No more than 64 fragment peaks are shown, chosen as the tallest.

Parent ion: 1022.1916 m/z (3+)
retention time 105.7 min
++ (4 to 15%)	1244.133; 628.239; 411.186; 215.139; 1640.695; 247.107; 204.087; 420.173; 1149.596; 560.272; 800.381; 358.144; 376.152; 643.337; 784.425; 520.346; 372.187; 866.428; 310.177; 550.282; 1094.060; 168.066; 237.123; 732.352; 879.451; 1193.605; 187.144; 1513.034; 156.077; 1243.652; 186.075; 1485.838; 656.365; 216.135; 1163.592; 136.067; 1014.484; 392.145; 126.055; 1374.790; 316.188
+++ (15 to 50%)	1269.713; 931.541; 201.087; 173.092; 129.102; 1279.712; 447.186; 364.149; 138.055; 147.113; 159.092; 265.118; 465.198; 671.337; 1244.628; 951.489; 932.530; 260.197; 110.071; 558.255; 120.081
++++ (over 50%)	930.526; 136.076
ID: AEYTLTAQAVDWETSKPLEPPSEFIIK picked at isotope +1 (confidence 90%)
Mods: none
Elemental formula: C141H215N31O45
Monoisotopic mass: 3062.5488 Da
Bond coverage: 10 of 26
From protein: Cadherin-8 (CDH8, P55286)
Location: 130-156
Organism: Homo sapiens
What each peak is: y1 at 147.113, y2 at 260.197, y3^2 at 187.144, y4 at 520.346, y8 at 930.526, y11 at 1269.713, y22^2 at 1243.652, b2 at 201.087, b3 at 364.149, b4 at 465.198, y1-H2O at 129.102, b4-H2O at 447.186, b5-H2O at 560.272, b7-H2O at 732.352, a2 at 173.092, internal TL at 215.139, internal SK at 216.135, internal YT-CO at 237.123, internal YT-H2O at 247.107, internal YT at 265.118, internal TLT at 316.188, internal TAQA at 372.187, internal EPPS at 411.186, internal PPSEF at 558.255, internal PPSEFI at 671.337, F immonium at 120.081, Y immonium at 136.076, W immonium at 159.092

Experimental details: Sample origin: Homo sapiens. Sample conditions: material: cerebrospinal fluid; method: label-free nanoLC-MS/MS, Q Exactive DDA Top12. Fragmentation mode: HCD.